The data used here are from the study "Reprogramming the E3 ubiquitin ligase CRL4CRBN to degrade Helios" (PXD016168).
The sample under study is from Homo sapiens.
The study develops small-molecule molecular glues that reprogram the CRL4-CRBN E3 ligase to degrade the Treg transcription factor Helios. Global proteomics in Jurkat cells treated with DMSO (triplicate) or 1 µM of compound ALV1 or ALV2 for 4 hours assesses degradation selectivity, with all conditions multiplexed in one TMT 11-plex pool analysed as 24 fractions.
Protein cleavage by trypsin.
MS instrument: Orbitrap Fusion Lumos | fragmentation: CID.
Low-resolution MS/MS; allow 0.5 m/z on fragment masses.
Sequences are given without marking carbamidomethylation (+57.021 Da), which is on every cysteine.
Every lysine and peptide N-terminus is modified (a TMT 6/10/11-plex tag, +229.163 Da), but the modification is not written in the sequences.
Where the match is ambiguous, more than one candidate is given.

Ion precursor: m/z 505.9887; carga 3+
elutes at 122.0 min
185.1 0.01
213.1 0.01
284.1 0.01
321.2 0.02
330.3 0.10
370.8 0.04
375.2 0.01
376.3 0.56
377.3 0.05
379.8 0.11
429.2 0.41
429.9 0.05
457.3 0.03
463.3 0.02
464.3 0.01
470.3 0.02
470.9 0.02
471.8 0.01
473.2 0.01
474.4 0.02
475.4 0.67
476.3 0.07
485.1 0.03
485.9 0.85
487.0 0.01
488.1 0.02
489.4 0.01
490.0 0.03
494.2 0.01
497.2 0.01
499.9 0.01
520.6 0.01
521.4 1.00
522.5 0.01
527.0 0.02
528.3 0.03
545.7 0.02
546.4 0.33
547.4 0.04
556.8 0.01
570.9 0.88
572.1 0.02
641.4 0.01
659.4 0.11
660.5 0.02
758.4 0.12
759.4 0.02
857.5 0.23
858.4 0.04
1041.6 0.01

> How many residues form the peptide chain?
Length: 10 residues.

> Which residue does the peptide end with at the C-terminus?
Lysine (K).

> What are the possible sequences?
DLNSVVIAVK
Match probability: 99%

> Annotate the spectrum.
| m/z | ion |
|---|---|
| 330.3 | y_4^2+ or b_4^2+ |
| 376.3 | y_1 |
| 377.3 | y_1 iso1 |
| 379.8 | y_5^2+ or b_5^2+ |
| 429.2 | b_6^2+ or y_6^2+ |
| 457.3 | y_2-H2O |
| 475.4 | y_2 |
| 476.3 | y_2 iso1 |
| 485.9 | b_7^2+ |
| 521.4 | b_8^2+ |
| 528.3 | y_3-H2O |
| 546.4 | y_3 |
| 547.4 | y_3 iso1 |
| 570.9 | b_9^2+ |
| 659.4 | y_4 |
| 660.5 | y_4 iso1 |
| 758.4 | b_5 or y_5 |
| 857.5 | b_6 |
| 858.4 | b_6 iso1 |
| 1041.6 | b_8 |

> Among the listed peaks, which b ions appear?
b6, b7, b8 and b9.

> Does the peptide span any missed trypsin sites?
Missed sites: 0.